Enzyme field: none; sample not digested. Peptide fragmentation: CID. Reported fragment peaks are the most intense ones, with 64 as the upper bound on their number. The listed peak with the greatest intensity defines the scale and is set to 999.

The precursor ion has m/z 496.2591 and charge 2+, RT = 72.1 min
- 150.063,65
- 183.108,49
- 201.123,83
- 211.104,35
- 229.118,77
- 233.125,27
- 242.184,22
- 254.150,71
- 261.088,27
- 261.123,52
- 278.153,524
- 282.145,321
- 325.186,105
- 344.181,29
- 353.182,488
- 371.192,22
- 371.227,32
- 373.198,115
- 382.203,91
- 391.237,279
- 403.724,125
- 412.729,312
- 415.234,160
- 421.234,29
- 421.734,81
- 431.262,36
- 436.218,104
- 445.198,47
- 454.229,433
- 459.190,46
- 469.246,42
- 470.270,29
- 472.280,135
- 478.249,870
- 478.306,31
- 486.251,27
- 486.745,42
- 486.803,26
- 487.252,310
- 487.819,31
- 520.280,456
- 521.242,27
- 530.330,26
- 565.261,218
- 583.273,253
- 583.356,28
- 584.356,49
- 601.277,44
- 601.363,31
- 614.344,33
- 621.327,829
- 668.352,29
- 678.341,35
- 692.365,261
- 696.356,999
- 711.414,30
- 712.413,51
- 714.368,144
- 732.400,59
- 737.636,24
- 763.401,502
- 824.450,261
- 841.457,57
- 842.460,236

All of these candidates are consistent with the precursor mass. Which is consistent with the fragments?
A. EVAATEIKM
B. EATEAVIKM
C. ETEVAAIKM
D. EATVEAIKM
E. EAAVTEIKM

Candidate A. The b and y ions that match come to 13 for A, 6 for B, 6 for C, 6 for D and 9 for E.

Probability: 99%
Fragment assignments: [(201.12, "a2+"), (229.12, "b2+"), (242.18, "IK internal"), (261.12, "y2-NH3+"), (278.15, "y2+"), (282.15, "b3-H2O+"), (344.18, "TEI internal"), (353.18, "b4-H2O+"), (371.19, "b4+"), (371.23, "EIK internal"), (373.20, "y7-H2O++"), (382.20, "y7++"), (391.24, "y3+"), (412.73, "b8-H2O++"), (421.73, "b8++"), (454.23, "b5-H2O+"), (487.25, "parent-H2O++"), (520.28, "y4+"), (583.27, "b6-H2O+"), (601.28, "b6+"), (621.33, "y5+"), (692.37, "y6+"), (696.36, "b7-H2O+"), (714.37, "b7+"), (763.40, "y7+"), (824.45, "b8-H2O+"), (842.46, "b8+")]